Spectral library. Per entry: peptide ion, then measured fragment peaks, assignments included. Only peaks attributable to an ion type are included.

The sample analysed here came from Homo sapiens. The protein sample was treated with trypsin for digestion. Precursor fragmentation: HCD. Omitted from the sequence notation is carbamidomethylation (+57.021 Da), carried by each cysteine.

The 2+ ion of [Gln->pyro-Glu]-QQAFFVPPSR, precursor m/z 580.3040
456.262,100(y4)  458.209,42(b4)  311.139,26(b3)
605.279,23(b5)  702.401,22(y6)  555.332,21(y5)
430.213,13(a4)  120.082,8(F immonium)  240.100,6(b2)
577.282,5(a5)  849.464,4(y7)  704.354,3(b6)
175.122,3(y1)  439.239,2(y4-NH3)  295.148,2(int(FF))
267.152,2(int(FF-CO))  438.253,2(y4-H2O)  359.208,2(y3)
283.143,1(a3)  366.184,1(int(AFF))  920.513,1(y8)
Match probability: 0.99

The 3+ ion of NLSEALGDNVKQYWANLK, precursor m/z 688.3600
200.139,100(a2)  228.134,33(b2)  183.113,31(int(LS-H2O))
129.102,20(y1-H2O)  211.108,18(b2-NH3)  918.471,17(y16^2+)
288.119,16(int(SEA))  1050.575,16(y8)  217.082,13(int(SE))
631.358,12(y5)  445.277,12(y4)  718.872,12(y12^2+ isotope)
147.113,11(y1)  922.483,11(y7)  374.240,11(y3)
794.423,11(y6)  810.929,10(y14^2+ isotope)  260.197,9(y2)
718.374,9(y12^2+)  136.076,8(Y immonium)  774.914,8(y13^2+)
905.461,7(y7-NH3)  130.086,7(y1-NH3)  297.156,7(b3-H2O)
1435.738,6(y12)  159.092,6(W immonium)  357.214,6(y3-NH3)
810.430,5(y14^2+)  315.167,5(b3)  189.087,5(int(SE-CO))
777.402,5(y6-NH3)  201.123,4(int(LS))  1149.634,3(y9)
386.167,3(int(GDNV))  428.252,3(y4-NH3)  186.088,3(int(AN))
199.071,3(int(SE-H2O))  270.108,3(int(SEA-H2O))  298.139,2(b3-NH3)
1264.679,2(y10 isotope)  157.134,2(int(AL-CO))  909.956,2(y16-NH3^2+)
426.198,2(b4-H2O)  1263.676,2(y10)  400.183,2(int(LGDN))
173.129,2(int(LS-CO))  287.099,2(int(GDN))  372.166,2(int(WAN))
623.836,1(y10-NH3^2+)  201.087,1(int(EA))  185.129,1(int(AL))
Match probability: 0.99

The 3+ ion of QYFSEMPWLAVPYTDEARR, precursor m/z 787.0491
120.081,100(F immonium)  1034.504,65(y17^2+)  136.076,58(Y immonium)
781.040,55(prec-H2O^3+)  960.967,49(y16^2+)  264.134,40(a2)
852.932,37(y14^2+)  504.252,27(y8^2+)  274.118,20(b2-H2O)
292.130,19(b2)  1007.485,18(y8)  175.120,18(y1)
199.072,17(int(SE-H2O))  990.467,15(y8-NH3)  589.299,15(y10^2+)
284.140,14(int(PW))  101.071,14(a1)  917.451,14(y15^2+)
468.260,12(int(PWLA))  645.846,11(y11^2+)  738.875,11(y12^2+)
102.055,10(E immonium)  422.173,10(b3-NH3)  171.113,10(int(AV))
397.225,10(int(PWL))  256.145,9(int(PW-CO))  217.081,9(int(SE))
531.302,9(y4)  509.200,9(b4-NH3)  159.092,8(W immonium)
104.053,8(M immonium)  235.108,8(int(FS))  143.118,7(int(AV-CO))
207.113,5(int(FS-CO))  197.129,5(int(VP))  1116.014,4(y18^2+)
364.150,4(int(FSE))  1177.597,4(y10)  439.197,4(b3)
908.950,4(y15-NH3^2+)  567.332,4(int(PWLAV))  421.186,4(b3-H2O)
553.785,4(y9^2+)  217.099,4(int(FS-H2O))  311.142,3(int(YF))
283.143,3(int(YF-CO))
Match probability: 0.99

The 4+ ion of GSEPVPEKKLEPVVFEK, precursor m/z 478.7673
129.102,100(y1-H2O)  147.113,61(y1)  102.055,57(E immonium)
120.081,44(F immonium)  130.086,40(y1-NH3)  423.224,24(y3)
522.292,23(y4)  117.066,22(a2)  718.410,20(y6)
258.144,19(y2-H2O)  722.417,18(y12^2+ isotope)  721.914,17(y12^2+)
145.061,16(b2)  127.050,14(b2-H2O)  725.423,13(int(PEKKLE))
276.155,12(y2)  960.541,11(y8)  256.093,10(b3-H2O)
355.198,10(int(PEK))  359.710,7(y6^2+)  296.195,7(int(PVV))
608.866,7(y10^2+)  847.455,6(y7)  596.375,5(int(PEKKL))
621.358,5(y5)
Match probability: 0.99

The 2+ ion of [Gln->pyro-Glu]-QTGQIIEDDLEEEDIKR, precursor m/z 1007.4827
398.166,100(b4)  1390.630,78(y11)  1503.715,56(y12)
511.250,47(b5)  1261.587,39(y10)  287.134,35(int(TGQ))
483.255,35(a5)  1146.559,23(y9)  186.087,22(int(GQ))
1031.535,20(y8)  1372.619,18(y11-H2O)  370.171,18(a4)
416.297,17(y3)  918.451,15(y7)  175.119,13(y1)
1616.798,12(y13)  789.409,11(y6)  660.367,8(y5)
531.323,7(y4)  303.214,7(y2)  380.157,7(b4-H2O)
624.334,6(b6)  752.362,5(y12^2+)  195.076,4(b2-H2O)
199.180,4(int(II-CO))  1244.561,4(y10-NH3)  473.187,3(int(IEDD))
1243.581,3(y10-H2O)  1485.706,3(y12-H2O)  808.903,3(y13^2+)
243.133,3(int(IE))  494.224,3(b5-NH3)  270.108,3(b3)
299.170,3(int(GQI))  213.086,3(b2)  269.123,3(int(TGQ-H2O))
227.174,2(int(II))  360.103,2(int(EDD))  695.820,2(y11^2+)
215.138,2(int(IE-CO))  900.444,2(y7-H2O)  493.239,2(b5-H2O)
596.341,2(a6)  1355.611,2(b12 isotope)  753.378,2(b7)
242.149,2(int(QI))  514.296,2(y4-NH3)  1354.596,2(b12)
252.097,1(b3-H2O)  259.091,1(int(EE))  998.478,1(prec-H2O^2+)
185.091,1(a2)  631.299,1(y10^2+)  214.154,1(int(QI-CO))
358.162,1(int(IED))  286.186,1(y2-NH3)
Match probability: 0.99